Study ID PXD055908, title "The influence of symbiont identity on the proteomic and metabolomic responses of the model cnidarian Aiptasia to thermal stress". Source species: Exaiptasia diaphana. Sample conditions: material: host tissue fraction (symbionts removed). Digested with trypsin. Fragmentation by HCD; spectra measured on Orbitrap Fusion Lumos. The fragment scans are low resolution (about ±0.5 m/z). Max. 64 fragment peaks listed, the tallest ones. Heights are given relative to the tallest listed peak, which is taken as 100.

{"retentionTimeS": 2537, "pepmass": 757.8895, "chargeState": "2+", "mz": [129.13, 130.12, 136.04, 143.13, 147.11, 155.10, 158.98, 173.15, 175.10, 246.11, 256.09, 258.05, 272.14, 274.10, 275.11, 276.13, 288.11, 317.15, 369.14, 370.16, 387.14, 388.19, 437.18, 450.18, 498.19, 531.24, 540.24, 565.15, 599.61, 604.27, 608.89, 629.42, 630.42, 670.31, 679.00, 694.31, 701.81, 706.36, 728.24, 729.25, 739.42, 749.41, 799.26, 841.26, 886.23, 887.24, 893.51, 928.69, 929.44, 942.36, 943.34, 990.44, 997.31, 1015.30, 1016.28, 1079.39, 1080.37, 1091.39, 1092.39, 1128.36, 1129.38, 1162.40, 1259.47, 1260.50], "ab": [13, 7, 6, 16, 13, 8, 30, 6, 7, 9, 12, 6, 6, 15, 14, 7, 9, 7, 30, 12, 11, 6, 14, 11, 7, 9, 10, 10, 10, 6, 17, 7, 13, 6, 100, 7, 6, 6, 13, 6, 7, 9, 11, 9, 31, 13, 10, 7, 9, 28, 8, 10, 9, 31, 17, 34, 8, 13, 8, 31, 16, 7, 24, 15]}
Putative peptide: TGPPATSLE[Carbamidomethyl]TADAVK (more likely than not)
Observed mass: 1513.764 Da
Peak annotations:
y13 2+ 679.00
b2 158.98
y12 1259.47
y12 M+1 1260.50
y12 2+ 630.42
y1-H2O 129.13
y10 1091.39
y1 147.11
b3 256.09
y9 990.44
y2 246.11
y10 M+1 1092.39
y11 1162.40
y3 317.15
y6 604.27